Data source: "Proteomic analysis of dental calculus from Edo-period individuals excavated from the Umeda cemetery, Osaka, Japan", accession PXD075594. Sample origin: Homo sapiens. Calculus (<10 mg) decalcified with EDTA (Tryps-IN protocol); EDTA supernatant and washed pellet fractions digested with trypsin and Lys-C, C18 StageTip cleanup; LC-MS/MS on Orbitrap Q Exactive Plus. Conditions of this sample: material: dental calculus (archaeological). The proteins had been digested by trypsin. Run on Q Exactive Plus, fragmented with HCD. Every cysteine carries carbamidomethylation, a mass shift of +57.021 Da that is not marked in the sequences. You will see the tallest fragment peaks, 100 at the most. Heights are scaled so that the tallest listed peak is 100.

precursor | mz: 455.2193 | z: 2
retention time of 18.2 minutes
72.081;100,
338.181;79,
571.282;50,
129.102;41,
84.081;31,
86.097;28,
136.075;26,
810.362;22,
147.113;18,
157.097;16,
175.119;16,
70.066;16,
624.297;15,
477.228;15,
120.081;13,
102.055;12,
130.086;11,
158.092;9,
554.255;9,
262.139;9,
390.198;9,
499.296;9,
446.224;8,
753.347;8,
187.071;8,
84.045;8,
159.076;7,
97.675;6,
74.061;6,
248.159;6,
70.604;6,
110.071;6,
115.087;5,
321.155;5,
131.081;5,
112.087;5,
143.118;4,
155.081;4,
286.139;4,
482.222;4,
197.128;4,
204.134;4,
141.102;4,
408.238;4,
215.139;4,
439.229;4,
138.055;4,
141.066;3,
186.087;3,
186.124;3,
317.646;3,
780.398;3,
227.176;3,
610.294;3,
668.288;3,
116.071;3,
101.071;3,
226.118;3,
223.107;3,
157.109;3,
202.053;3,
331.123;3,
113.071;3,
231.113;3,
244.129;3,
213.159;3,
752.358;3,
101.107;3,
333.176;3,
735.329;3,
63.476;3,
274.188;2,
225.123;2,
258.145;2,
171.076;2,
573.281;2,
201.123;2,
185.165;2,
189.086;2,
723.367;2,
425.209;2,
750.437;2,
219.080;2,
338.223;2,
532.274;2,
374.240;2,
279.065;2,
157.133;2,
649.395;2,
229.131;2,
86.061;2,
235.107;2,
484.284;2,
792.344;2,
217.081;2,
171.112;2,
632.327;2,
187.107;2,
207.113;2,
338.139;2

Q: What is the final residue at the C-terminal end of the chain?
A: K, lysine.

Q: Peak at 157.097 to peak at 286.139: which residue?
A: For a gap of 129.042, the match is glutamate (E), with residue mass 129.043.

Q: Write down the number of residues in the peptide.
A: The peptide is 9 residues long.

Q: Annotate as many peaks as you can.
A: 72.08 [immonium V], 84.05 [immonium E-H2O], 84.08 [immonium K-NH3], 101.11 [immonium K], 102.06 [immonium E], 120.08 [immonium F], 129.10 [a2], 130.09 [y1-NH3], 147.11 [y1], 157.10 [b2], 244.13 [y2-H2O], 258.15 [a3], 262.14 [y2], 286.14 [b3], 331.12 [int. SGAN[+0.9840]], 333.18 [y3], 390.20 [y4], 477.23 [y5], 624.30 [y6], 735.33 [y7-H2O], 753.35 [y7], 792.34 [y8-H2O], 810.36 [y8]

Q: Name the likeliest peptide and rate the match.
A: VGEFSGAN[+0.9840]K
Reliability: 0.99
Next best: none found

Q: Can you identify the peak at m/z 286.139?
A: m/z 286.139: b3, the first 3 residues (VGE), charge 1+.

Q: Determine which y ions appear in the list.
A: y1, y2, y3, y4, y5, y6, y7 and y8.

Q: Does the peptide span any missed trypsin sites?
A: None present.